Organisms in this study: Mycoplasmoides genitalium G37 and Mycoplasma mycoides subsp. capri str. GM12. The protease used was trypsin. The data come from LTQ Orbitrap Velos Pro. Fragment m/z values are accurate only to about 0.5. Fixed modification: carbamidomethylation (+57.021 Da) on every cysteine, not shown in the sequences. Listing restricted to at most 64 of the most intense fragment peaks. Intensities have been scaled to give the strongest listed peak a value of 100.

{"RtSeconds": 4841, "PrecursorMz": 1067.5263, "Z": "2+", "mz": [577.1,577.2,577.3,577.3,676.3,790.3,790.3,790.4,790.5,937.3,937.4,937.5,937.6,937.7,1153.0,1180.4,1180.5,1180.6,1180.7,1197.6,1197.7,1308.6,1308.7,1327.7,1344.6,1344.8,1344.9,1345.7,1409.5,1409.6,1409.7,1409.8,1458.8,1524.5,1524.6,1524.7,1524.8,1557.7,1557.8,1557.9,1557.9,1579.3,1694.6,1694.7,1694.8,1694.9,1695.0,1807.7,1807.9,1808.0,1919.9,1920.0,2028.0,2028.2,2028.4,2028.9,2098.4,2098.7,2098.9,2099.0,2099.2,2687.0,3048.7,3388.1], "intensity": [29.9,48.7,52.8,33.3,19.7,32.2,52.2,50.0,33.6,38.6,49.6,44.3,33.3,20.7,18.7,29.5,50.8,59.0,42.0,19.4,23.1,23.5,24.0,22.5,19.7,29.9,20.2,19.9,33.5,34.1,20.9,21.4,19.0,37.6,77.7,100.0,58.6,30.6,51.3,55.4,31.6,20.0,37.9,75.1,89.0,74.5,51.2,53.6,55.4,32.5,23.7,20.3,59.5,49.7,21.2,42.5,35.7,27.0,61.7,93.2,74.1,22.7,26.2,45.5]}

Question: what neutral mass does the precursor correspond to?
By the relation M = (m/z − 1.00728) × 2, M is 2133.038 Da.

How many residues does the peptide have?
The peptide has 19 residues.

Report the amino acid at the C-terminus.
Lysine, K.

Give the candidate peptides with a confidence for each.
VNIIGLDTQNEFNVDNNSK (high, 99%)

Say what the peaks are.
577.3: y5, 676.3: y6, 790.3: y7, 937.4: y8, 1180.6: y10, 1197.7: b11, 1308.7: y11, 1327.7: b12-NH3, 1344.8: b12, 1409.6: y12, 1458.8: b13, 1524.7: y13, 1557.9: b14, 1694.8: y15, 1807.9: y16

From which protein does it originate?
Phenylalanine--tRNA ligase beta subunit (pheT, Q6MT18, Mycoplasma mycoides), residues 313 to 331.

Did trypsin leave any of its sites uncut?
No missed cleavages.